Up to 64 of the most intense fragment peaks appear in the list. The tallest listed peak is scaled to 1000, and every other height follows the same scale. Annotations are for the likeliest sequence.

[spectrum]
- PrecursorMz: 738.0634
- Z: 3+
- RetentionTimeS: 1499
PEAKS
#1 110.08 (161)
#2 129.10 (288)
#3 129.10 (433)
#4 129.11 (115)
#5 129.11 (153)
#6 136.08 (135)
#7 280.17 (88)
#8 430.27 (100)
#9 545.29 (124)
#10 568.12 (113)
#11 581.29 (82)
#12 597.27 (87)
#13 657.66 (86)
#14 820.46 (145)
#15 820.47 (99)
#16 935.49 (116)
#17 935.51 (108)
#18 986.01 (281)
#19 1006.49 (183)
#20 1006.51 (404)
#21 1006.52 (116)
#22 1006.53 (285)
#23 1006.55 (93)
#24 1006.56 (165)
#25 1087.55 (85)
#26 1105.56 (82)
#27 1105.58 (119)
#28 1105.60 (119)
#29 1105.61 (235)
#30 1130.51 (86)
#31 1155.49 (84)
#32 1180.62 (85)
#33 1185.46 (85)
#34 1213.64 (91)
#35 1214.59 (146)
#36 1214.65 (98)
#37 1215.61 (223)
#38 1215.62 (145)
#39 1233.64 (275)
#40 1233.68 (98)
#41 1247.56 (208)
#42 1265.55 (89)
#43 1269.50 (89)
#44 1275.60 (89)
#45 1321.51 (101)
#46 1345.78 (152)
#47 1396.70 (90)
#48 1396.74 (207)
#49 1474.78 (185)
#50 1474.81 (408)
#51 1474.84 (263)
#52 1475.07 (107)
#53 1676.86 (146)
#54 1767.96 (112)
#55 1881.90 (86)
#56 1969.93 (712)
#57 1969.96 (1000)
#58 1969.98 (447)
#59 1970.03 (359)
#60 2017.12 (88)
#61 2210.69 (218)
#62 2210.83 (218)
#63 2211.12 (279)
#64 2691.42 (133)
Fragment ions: 430.27 = y4 | 545.29 = b9-H2O++ | 820.47 = y7 | 935.49 = y8 | 986.01 = y17++ | 1006.53 = y9 | 1105.60 = y10 | 1233.64 = y11 | 1396.74 = y12
ID: IKPSINYYQVADFKDALAR
Conf.: good, 90%
Molecular formula: C102H158N26O29 | Calculated mass: 2211.1688 Da | Error: -0.2 ppm | Cleavages seen: 8 of 18 | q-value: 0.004 | Measured neutral mass: 2211.168 Da

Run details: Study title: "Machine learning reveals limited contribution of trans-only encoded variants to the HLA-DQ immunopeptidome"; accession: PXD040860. Biological source: Homo sapiens. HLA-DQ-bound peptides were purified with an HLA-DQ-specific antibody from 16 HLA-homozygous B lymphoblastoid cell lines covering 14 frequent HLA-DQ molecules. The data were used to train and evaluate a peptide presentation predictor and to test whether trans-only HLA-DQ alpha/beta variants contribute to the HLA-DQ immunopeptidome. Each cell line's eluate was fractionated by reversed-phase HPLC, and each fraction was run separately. Sample details: run type: fraction series; strain: IHW09084; material: HLA-homozygous B lymphoblastoid cells; medium: RPMI with 15% fetal bovine serum and sodium pyruvate; extract: HLA-DQ-bound peptides (SPVL3 antibody affinity eluate); fraction: RP-HPLC fraction 23. Enzyme: none (no digestion step). Instrument | TripleTOF 5600.